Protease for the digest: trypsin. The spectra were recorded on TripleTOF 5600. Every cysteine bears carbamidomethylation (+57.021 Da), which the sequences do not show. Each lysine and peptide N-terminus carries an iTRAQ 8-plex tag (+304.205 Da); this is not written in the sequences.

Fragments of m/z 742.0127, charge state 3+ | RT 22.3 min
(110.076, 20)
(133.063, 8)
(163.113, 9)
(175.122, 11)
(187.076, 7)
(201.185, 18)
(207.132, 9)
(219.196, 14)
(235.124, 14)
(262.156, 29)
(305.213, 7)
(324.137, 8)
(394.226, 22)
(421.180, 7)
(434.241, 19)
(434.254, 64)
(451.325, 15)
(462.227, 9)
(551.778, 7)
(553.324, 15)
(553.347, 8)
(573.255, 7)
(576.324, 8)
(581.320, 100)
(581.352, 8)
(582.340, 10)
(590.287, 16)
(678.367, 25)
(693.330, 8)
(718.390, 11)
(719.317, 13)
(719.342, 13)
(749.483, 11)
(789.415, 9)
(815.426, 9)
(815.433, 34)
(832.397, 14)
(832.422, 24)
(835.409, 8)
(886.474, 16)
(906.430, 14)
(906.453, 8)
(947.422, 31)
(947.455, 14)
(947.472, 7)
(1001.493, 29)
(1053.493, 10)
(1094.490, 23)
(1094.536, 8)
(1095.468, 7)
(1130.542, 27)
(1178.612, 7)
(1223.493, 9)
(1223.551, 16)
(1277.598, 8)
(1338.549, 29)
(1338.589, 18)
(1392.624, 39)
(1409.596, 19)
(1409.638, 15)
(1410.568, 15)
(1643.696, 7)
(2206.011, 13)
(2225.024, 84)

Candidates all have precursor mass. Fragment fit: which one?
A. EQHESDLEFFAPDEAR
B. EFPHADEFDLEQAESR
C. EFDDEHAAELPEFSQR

Option: B; peptide: EFPHADEFDLEQAESR.

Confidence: near certain, 99%
Peak identities: 175.122 = y1, 262.156 = y2, 305.213 = intact tag, 421.180 = int(PHAD), 434.254 = b1, 462.227 = y4, 553.324 = a2, 573.255 = y5-NH3, 581.320 = b2, 590.287 = y5, 678.367 = b3, 719.342 = y6, 815.433 = b4, 832.422 = y7, 886.474 = b5, 947.455 = y8, 1001.493 = b6, 1094.490 = y9, 1130.542 = b7, 1223.551 = y10, 1277.598 = b8, 1338.589 = y11, 1392.624 = b9, 1409.638 = y12